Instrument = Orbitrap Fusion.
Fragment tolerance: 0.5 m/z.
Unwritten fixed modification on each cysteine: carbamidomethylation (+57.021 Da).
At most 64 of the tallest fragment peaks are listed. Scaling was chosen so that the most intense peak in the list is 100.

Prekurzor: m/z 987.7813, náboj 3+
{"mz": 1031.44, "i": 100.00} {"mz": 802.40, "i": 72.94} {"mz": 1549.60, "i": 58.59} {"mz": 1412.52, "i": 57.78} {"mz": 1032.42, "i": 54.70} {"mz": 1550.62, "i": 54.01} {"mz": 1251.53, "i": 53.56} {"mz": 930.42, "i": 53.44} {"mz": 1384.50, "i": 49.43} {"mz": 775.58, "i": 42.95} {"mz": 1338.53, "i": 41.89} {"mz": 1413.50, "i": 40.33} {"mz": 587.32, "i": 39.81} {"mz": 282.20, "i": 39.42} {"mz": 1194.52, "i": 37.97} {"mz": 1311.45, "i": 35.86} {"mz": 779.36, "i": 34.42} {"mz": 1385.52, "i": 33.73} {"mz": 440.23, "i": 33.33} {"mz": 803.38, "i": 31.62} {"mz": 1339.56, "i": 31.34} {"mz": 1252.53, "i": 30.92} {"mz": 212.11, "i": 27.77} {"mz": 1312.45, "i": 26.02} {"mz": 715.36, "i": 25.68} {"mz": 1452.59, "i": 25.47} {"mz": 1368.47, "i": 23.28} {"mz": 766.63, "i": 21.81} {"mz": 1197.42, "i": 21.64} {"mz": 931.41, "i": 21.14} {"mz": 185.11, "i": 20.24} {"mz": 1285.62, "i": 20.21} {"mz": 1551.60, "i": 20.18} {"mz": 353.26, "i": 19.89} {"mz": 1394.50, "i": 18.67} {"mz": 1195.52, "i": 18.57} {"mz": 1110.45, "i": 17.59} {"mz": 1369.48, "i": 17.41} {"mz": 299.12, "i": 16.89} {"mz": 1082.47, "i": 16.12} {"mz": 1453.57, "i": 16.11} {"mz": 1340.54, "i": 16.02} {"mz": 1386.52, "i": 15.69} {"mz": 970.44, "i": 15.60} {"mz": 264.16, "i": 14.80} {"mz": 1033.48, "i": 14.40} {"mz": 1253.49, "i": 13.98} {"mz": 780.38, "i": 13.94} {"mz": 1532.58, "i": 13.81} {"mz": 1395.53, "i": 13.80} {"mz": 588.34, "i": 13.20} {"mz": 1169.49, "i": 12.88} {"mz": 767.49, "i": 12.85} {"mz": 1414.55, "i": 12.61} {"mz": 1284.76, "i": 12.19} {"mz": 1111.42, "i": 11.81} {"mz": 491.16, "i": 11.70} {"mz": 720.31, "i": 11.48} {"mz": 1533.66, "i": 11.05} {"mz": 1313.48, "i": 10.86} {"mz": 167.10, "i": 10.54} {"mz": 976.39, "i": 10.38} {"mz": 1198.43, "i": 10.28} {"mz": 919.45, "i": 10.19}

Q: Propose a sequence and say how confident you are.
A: GGYDGYR[Label:13C(6)15N(4)]PSFSNTPNSGYTQSQFSAPR[Label:13C(6)15N(4)]
ID confidence: confident

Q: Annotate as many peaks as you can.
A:
y1-H2O 167.10
y1 185.11
y2-H2O 264.16
y2 282.20
y3 353.26
y4 440.23
y5 587.32
y5 M+1 588.34
y6 715.36
y14++ 775.58
b7 779.36
b7 M+1 780.38
y7 802.40
y7 M+1 803.38
y8 930.42
y8 M+1 931.41
y9 1031.44
y9 M+1 1032.42
a10 1082.47
b10 1110.45
b10 M+1 1111.42
a11 1169.49
y10 1194.52
y10 M+1 1195.52
b11 1197.42
b11 M+1 1198.43
y11 1251.53
y11 M+1 1252.53
b12 1311.45
b12 M+1 1312.45
y12 1338.53
y12 M+1 1339.56
b13-H2O 1394.50
b13-H2O M+1 1395.53
b13 1412.52
b13 M+1 1413.50
y13 or y26++ 1452.59
y14 1549.60
y14 M+1 1550.62

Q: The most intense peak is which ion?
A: The peak at m/z 1031.44 is the ion y9, which here means the last 9 residues (TQSQFSAPR), charge 1+.

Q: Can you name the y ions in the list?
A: y1, y2, y3, y4, y5, y6, y7, y8, y9, y10, y11, y12 and y14.

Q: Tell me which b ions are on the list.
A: b7, b10, b11, b12 and b13.

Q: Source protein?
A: Caprin-1 (CAPRIN1, Q14444), residues 634 to 660.